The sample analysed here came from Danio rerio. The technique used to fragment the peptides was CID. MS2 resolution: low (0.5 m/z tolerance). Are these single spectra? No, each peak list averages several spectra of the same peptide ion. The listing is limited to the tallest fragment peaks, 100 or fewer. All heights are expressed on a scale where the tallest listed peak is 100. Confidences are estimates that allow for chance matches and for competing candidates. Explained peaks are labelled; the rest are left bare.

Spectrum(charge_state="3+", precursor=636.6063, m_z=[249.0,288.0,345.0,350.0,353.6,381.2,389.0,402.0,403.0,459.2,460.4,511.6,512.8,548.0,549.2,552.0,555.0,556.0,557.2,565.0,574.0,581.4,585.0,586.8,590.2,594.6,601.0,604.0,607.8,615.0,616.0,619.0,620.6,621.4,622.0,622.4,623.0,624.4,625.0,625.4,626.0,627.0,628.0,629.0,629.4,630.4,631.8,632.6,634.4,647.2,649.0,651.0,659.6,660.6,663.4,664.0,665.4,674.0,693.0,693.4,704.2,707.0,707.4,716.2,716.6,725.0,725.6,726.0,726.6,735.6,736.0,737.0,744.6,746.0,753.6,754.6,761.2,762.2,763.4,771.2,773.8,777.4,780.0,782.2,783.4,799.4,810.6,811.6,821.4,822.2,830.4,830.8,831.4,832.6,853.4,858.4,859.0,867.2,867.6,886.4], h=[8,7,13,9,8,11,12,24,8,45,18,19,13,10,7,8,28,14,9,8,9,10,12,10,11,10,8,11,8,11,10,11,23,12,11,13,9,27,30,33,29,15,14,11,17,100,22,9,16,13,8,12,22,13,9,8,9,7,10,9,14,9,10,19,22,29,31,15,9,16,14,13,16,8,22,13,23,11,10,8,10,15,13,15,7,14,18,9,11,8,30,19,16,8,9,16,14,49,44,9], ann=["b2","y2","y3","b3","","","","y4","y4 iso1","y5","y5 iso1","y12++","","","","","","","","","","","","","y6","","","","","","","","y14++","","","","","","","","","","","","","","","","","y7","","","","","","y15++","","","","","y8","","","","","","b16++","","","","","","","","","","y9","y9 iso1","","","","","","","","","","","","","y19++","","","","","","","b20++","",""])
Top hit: TFTSSGSMSGGM[+15.9949]GGGMGGGIR
Certainty: high, 95%
Modifications: oxidation on M12
Elemental formula: C74H122N24O29S3
Backbone bonds with an ion: 14 of 20
Order not shown by the fragments: T1-F2, S4-G6, M8-S9, G10-M12